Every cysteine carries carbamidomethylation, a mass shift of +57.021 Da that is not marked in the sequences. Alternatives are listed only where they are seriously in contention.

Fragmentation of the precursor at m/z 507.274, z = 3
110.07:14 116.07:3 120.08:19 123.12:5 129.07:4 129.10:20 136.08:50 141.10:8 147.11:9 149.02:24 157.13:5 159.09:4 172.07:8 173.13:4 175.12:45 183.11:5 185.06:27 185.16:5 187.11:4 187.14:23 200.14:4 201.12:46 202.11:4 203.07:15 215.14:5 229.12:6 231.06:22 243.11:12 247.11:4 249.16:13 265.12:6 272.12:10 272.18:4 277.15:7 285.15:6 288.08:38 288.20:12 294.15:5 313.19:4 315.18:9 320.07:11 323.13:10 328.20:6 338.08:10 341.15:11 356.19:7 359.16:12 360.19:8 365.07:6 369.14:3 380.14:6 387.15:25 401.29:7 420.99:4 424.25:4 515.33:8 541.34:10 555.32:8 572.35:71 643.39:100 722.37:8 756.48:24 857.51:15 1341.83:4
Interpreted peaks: 129.07 is int. AG, 136.08 is imm(Y), 172.07 is int. GN, 175.12 is y1, 187.14 is int. TI-28, 203.07 is a2, 215.14 is int. TI, 231.06 is b2, 243.11 is int. AGN, 247.11 is int. YT-18, 249.16 is int. LY-28, 265.12 is int. YT, 272.12 is int. DGV, 277.15 is int. LY, 285.15 is int. GNL, 288.08 is b3, 288.20 is y2, 356.19 is int. IAGN, 359.16 is a4, 369.14 is b4-18, 387.15 is b4, 401.29 is y3, 515.33 is y4, 555.32 is y5-17, 572.35 is y5, 643.39 is y6, 756.48 is y7, 857.51 is y8
Potential peptides:
#1 DDGVLYTIAGNLLR, probability 0.99
Modifications: none | Monoisotopic mass: 1518.8042 Da | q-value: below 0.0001 | Neutral mass: 1518.800 Da

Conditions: Taxonomy: Schistosoma mansoni. Conditions of this sample: material: male head; time: adult, 45 days after mouse infection; sex: male. Protein cleavage by trypsin.